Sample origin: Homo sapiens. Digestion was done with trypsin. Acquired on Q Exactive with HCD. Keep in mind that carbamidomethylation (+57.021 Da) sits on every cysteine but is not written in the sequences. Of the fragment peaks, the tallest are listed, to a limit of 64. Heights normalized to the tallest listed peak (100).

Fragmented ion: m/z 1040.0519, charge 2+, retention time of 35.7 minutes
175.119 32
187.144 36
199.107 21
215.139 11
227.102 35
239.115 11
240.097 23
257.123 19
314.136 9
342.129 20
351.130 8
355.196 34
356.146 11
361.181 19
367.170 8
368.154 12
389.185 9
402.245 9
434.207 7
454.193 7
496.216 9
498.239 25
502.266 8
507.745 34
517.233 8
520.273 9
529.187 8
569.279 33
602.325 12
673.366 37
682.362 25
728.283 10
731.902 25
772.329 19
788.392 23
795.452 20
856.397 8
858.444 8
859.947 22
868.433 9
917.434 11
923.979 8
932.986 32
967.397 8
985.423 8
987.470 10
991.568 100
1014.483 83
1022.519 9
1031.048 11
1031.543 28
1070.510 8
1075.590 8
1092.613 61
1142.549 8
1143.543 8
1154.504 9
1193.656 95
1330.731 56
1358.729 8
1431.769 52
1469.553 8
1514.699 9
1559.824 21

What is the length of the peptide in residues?
Residue count: 19.

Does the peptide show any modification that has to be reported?
Modifications to report: none.

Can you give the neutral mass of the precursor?
2078.089 Da, found by subtracting 1.00728 from the m/z and multiplying the difference by 2.

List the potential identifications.
TITGFQTHTTPVLLAHGER
Est. probability: 0.99
Other contenders: none

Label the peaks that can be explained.
y1 (175.119); y3 (361.181); y4 (498.239); y5 (569.279); y6 (682.362); y7 (795.452); y9 (991.568); y10 (1092.613); y11 (1193.656); y12 (1330.731); y13 (1431.769); y14 (1559.824); y17(2+) (932.986); b2 (215.139); b5 (520.273); y10-NH3 (1075.590); y17-H2O(2+) (923.979); b4-H2O (355.196); b5-H2O (502.266); b8-H2O (868.433); a2 (187.144); precursor-H2O(2+) (1031.048); precursor-NH3(2+) (1031.543); internal TP (199.107); internal TH (239.115); internal QTH (367.170)

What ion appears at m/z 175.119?
m/z: 175.119 | Ion: y1 | Description: the last residue (R), charge 1+